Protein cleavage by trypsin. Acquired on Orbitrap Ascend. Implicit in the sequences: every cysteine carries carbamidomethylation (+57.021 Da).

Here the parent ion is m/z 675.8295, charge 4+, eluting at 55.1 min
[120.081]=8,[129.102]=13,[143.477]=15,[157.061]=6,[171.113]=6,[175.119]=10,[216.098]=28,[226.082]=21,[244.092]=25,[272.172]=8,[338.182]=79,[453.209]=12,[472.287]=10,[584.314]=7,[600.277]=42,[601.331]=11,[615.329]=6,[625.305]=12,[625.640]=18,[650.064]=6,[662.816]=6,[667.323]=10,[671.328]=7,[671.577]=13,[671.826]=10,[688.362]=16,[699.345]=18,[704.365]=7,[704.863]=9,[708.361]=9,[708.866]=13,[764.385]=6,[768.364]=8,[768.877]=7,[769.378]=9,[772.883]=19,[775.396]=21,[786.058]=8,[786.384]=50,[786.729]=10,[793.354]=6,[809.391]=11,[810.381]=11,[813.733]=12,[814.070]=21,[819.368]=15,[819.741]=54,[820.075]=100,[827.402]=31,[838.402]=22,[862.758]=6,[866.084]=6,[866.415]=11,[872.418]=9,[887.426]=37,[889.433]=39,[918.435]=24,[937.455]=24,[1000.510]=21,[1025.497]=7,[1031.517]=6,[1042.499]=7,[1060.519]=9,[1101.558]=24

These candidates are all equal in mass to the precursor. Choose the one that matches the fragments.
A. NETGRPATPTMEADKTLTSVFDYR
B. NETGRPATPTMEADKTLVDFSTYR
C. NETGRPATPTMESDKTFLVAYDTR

A (NETGRPATPTMEADKTLTSVFDYR). The number of matched b and y ions is 21 for A, 17 for B and 12 for C.

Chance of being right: 99%
Identified fragments: 120.081 imm(F) | 175.119 y1 | 216.098 a2 | 226.082 b2-18 | 244.092 b2 | 338.182 y2 | 453.209 y3 | 600.277 y4 | 615.329 y10^2+ | 625.305 y16^3+ | 625.640 y16^3+ 13C | 671.328 precursor-18^4+ | 671.577 precursor-17^4+ | 671.826 precursor-17^4+ 13C | 699.345 y5 | 708.361 y12^2+ | 708.866 y12^2+ 13C | 768.364 y6-18 | 772.883 y13^2+ | 786.058 y21^3+ | 786.384 y6 | 809.391 b8-18 | 810.381 b8-17 | 819.741 y22^3+ | 820.075 y22^3+ 13C | 827.402 b8 | 838.402 y14^2+ | 862.758 y23^3+ | 887.426 y7 | 937.455 y16^2+ | 1000.510 y8 | 1025.497 b10 | 1042.499 b20-17^2+ | 1101.558 y9